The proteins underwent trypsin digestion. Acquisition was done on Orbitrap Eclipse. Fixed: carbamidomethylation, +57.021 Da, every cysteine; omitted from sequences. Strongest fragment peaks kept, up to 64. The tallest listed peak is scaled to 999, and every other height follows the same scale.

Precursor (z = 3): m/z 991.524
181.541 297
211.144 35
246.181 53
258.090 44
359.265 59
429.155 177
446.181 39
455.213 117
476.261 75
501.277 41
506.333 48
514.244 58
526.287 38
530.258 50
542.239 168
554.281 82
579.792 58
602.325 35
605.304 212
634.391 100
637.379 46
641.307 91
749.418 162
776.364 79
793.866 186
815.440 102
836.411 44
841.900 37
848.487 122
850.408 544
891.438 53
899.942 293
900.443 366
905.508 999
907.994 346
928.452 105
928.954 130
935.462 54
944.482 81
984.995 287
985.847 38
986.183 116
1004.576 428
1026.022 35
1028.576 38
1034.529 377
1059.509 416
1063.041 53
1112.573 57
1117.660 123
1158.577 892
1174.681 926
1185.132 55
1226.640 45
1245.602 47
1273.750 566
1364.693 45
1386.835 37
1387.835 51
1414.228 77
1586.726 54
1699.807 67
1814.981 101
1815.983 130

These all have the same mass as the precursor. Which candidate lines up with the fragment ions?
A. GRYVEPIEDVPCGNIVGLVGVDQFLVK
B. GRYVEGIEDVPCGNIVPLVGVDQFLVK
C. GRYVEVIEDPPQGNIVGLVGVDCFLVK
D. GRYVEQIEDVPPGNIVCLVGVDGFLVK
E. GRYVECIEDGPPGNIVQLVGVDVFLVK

GRYVEPIEDVPCGNIVGLVGVDQFLVK, listed as A. Matched b and y ions stand at 33 for A, 16 for B, 9 for C, 5 for D and 5 for E.

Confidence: 99%
Peaks accounted for: int. PI (211.144), y2+ (246.181), int. PC (258.090), y3+ (359.265), int. PCGN (429.155), int. PIED (455.213), b4+ (476.261), y4+ (506.333), b9++ (530.258), int. PCGNI (542.239), int. PIEDV (554.281), b10++ (579.792), b5+ (605.304), y5+ (634.391), y12++ (637.379), int. PCGNIV (641.307), y6+ (749.418), b14++ (793.866), b7+ (815.440), b15-NH3++ (841.900), y7+ (848.487), b15++ (850.408), b16++ (899.942), b16++ 13C (900.443), y8+ (905.508), y17++ (907.994), b17++ (928.452), b17++ 13C (928.954), b8+ (944.482), b18++ (984.995), precursor-NH3+++ (985.847), precursor-NH3+++ 13C (986.183), y9+ (1004.576), b19-NH3++ (1026.022), b19++ (1034.529), b9+ (1059.509), b20++ (1063.041), b21++ (1112.573), y10+ (1117.660), b10+ (1158.577), y11+ (1174.681), y12+ (1273.750), y13+ (1386.835), y13+ 13C (1387.835), b14+ (1586.726), b15+ (1699.807), y17+ (1814.981), y17+ 13C (1815.983)